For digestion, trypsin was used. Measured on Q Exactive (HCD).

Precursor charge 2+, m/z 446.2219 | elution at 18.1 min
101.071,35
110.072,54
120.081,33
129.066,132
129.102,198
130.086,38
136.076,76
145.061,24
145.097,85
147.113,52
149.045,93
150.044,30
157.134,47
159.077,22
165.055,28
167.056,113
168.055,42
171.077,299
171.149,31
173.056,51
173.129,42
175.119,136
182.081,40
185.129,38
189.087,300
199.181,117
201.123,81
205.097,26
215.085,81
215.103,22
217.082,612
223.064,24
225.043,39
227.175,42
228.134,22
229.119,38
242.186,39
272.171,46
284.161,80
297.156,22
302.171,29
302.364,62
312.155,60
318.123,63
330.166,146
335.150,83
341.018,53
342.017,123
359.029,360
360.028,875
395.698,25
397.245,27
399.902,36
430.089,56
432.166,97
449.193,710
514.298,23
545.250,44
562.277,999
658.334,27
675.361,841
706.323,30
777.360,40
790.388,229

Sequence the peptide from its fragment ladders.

At charge 2+, a precursor m/z of 446.2219 gives a neutral mass of 890.429 Da.

y ladder, starting at 19.018 for water plus a proton, read from the C-terminus:
y1 175.119: +156.101 = R
y2 335.150: +160.031 = C(+57.02)
y3 449.193: +114.043 = N
y4 562.277: +113.084 = L/I
y5 675.361: +113.084 = L/I
y6 790.388: +115.027 = D
Last y -> MH+ (whole peptide): 101.05 = T

In the b series, reading runs from the N-terminus and begins at a proton (1.007):
b2 217.082: +216.075 = a mass that would fit D + T, or E + S
b3 330.166: +113.084 = L/I

Calculated mass 890.428 Da; matched peptide TDLLNC(+57.02)R. These steps cannot tell L from I.

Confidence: 0.99
Assigned peaks:
y1 175.119
y2 335.150
y3 449.193
y4 562.277
y5 675.361
y6 790.388
y6 2+ 395.698
b2 217.082
b3 330.166
y2-NH3 318.123
y3-NH3 432.166
y4-NH3 545.250
y5-NH3 658.334
b3-H2O 312.155
a2 189.087
a3 302.171
internal LL-CO 199.181
internal DL-CO 201.123
internal LL 227.175
internal LN 228.134
internal DL 229.119